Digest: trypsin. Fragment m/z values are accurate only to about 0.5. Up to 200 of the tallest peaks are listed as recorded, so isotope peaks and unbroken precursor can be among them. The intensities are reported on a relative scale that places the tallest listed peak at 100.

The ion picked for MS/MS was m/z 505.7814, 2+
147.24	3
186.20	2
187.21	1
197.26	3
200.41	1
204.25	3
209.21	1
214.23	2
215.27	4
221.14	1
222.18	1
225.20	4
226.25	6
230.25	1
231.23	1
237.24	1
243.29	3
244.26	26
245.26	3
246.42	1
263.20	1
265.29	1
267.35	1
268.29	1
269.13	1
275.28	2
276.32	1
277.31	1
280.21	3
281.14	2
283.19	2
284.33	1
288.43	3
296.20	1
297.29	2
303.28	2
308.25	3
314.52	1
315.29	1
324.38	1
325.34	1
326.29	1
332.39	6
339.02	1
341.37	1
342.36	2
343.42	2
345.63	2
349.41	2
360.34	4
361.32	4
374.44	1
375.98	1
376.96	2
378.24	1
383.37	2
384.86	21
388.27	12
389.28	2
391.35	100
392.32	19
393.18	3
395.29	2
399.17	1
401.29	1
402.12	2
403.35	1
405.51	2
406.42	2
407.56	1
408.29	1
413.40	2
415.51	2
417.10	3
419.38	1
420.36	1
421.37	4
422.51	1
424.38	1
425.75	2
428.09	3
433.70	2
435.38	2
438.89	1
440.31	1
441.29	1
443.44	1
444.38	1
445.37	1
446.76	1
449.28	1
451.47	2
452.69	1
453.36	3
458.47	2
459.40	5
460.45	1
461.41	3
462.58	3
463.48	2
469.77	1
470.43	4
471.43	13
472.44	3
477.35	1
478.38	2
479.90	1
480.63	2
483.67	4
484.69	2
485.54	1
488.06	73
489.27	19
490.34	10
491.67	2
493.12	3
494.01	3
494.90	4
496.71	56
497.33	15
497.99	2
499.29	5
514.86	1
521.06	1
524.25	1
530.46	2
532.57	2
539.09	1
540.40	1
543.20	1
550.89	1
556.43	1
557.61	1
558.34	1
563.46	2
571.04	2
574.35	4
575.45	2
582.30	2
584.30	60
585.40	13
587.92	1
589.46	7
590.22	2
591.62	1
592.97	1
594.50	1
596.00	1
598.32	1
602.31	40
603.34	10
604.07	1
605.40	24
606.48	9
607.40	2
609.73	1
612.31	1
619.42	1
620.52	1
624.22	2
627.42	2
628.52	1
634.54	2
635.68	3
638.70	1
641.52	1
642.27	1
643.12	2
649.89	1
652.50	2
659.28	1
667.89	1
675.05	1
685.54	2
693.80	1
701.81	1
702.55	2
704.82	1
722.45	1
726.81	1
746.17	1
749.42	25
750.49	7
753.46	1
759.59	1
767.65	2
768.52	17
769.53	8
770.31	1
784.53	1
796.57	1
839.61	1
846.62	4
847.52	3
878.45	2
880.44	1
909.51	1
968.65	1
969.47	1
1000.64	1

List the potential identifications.
ELYTLFPK
Est. probability: 90%

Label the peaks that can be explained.
- y1, 147.24
- a2, 215.27
- b2-18, 225.20
- b2, 243.29
- y2, 244.26
- y6(2+), 384.86
- b3-18, 388.27
- b3-18 iso1, 389.28
- y3, 391.35
- y3 iso1, 392.32
- prec-18(2+), 496.71
- b5-18, 602.31
- b5-18 iso1, 603.34
- y5, 605.40
- y5 iso1, 606.48
- b6-18, 749.42
- y6, 768.52
- y6 iso1, 769.53

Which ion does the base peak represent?
m/z 391.35 is y3: the last 3 residues (FPK), charge 1+.

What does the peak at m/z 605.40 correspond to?
m/z 605.40 is identified as y5, representing the last 5 residues (TLFPK), charge 1+.

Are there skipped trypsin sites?
No missed cleavages.